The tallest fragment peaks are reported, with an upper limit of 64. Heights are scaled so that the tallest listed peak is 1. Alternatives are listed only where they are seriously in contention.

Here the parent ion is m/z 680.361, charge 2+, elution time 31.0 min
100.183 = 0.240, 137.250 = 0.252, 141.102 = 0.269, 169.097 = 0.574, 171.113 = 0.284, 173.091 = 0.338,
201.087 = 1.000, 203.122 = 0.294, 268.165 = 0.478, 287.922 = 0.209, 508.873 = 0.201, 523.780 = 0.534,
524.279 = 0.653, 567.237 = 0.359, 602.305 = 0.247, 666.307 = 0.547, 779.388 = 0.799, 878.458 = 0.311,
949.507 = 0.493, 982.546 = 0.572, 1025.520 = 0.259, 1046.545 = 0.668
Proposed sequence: AELPAVIVNMM[+15.9949]R, tentative; or AELPAVIVNM[+15.9949]MR, tentative
Too few site-determining ions to place the modification firmly.
Protein's organism: Eubacterium maltosivorans
Annotation (best match): 141.102 is int. PA-CO, 169.097 is int. PA, 171.113 is int. AV, 173.091 is a_2, 201.087 is b_2, 268.165 is int. PAV, 523.780 is y_9++, 524.279 is y_9++ isotope, 567.237 is y_4, 602.305 is y_5-CH4SO, 666.307 is y_5, 779.388 is y_6, 878.458 is y_7, 982.546 is y_9-CH4SO, 1046.545 is y_9

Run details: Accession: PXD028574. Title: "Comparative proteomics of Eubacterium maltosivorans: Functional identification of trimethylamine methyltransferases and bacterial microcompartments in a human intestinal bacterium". The sample derives from Eubacterium maltosivorans. Recorded for this sample: material: cells; medium: basal medium with 2.5 g/L peptone and 2.5 g/L yeast extract; treatment: carnitine; dose: 20 mM; time: late exponential phase. Digestion enzyme: trypsin. Fragmentation was carried out by HCD, with Orbitrap Exploris 480 as the instrument.